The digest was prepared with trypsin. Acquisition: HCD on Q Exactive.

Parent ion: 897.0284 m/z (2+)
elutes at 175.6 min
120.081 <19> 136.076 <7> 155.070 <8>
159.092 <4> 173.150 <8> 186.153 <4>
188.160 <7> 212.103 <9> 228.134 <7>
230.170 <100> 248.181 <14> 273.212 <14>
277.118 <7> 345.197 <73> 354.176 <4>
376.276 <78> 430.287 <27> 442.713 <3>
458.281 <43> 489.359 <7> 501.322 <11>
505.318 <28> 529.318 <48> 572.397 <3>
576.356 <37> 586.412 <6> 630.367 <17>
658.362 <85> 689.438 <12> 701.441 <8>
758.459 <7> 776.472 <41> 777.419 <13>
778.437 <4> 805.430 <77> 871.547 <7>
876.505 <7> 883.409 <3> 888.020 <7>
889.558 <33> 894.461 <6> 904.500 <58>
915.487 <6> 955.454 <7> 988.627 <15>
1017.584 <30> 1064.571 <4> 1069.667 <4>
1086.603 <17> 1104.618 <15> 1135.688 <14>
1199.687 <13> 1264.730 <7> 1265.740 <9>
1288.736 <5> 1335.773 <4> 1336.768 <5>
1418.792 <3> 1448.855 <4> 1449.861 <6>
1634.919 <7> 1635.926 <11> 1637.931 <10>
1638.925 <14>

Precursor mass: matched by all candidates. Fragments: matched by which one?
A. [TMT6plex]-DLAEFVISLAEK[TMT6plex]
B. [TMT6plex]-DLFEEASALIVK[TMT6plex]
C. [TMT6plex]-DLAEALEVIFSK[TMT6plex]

A ([TMT6plex]-DLAEFVISLAEK[TMT6plex]). Matched b and y ions: 20 for A, 6 for B and 9 for C.

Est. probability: 99%
Matched peaks:
imm. F	120.081
whole tag	230.170
int EF	277.118
b1	345.197
y1	376.276
a2	430.287
b2	458.281
a3	501.322
y2	505.318
b3	529.318
y3	576.356
a4	630.367
b4	658.362
y4	689.438
y5-H2O	758.459
y5	776.472
b5	805.430
y6-H2O	871.547
a6	876.505
p-H2O 2+	888.020
y6	889.558
b6	904.500
y7	988.627
b7	1017.584
b8-H2O	1086.603
b8	1104.618
y8	1135.688
b9-H2O	1199.687
y9	1264.730
y9 isotope	1265.740
b10	1288.736
y10	1335.773
y10 isotope	1336.768
y11	1448.855
y11 isotope	1449.861